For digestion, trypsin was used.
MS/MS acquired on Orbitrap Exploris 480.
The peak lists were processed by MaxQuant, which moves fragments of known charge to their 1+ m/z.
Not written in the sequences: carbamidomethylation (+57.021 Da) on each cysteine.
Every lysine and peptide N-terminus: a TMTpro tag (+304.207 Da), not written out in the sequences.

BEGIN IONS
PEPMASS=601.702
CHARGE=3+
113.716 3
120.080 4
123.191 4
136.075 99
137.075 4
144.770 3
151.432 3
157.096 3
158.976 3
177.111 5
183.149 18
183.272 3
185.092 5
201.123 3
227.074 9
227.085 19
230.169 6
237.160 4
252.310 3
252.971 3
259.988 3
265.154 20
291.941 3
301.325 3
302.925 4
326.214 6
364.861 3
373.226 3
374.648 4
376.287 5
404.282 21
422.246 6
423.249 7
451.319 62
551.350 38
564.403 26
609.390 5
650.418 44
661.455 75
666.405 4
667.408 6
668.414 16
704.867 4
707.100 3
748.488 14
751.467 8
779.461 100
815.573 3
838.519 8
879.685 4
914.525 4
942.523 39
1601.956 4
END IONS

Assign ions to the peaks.
451.319 -> y1 | 564.403 -> y2 | 661.455 -> y3 | 748.488 -> y4 | 404.282 -> b1 | 551.350 -> b2 | 650.418 -> b3 | 779.461 -> b4 | 942.523 -> b5 | 376.287 -> a1 | 751.467 -> a4 | 914.525 -> a5 | 157.096 -> int SP-CO | 185.092 -> int SP | 201.123 -> int LS | 120.080 -> immonium F | 136.075 -> immonium Y

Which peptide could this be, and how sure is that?
VFVEYLSPLK
Probability correct: 0.99

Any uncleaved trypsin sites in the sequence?
Missed sites: 0.

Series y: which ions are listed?
y1, y2, y3 and y4.